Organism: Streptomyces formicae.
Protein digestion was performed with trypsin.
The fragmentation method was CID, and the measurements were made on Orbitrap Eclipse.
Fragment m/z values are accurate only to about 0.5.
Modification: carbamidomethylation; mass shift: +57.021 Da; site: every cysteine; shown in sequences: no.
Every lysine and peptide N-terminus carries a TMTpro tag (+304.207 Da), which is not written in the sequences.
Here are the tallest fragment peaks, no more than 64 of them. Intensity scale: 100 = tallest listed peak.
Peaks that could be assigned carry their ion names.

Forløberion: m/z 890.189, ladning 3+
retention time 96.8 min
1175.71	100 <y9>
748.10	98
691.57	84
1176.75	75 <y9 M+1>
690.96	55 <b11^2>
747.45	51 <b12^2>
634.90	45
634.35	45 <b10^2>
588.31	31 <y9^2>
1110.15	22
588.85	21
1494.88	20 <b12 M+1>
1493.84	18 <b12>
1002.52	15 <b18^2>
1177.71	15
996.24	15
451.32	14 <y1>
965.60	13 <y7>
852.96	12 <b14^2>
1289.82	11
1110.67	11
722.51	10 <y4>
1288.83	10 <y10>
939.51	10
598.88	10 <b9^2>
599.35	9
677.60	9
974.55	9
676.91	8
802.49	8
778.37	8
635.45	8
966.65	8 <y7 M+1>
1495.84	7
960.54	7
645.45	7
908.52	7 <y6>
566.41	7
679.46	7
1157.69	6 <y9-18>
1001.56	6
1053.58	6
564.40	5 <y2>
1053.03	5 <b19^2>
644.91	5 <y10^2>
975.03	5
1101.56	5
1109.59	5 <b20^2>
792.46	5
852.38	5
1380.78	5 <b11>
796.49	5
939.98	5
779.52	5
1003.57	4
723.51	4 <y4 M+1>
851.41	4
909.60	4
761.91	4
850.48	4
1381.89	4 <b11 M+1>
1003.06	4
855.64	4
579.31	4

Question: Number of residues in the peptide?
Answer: It has 21 residues.

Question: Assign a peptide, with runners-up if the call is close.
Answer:
1. GHVAELGLDAIIPIGGEGTLK | 85%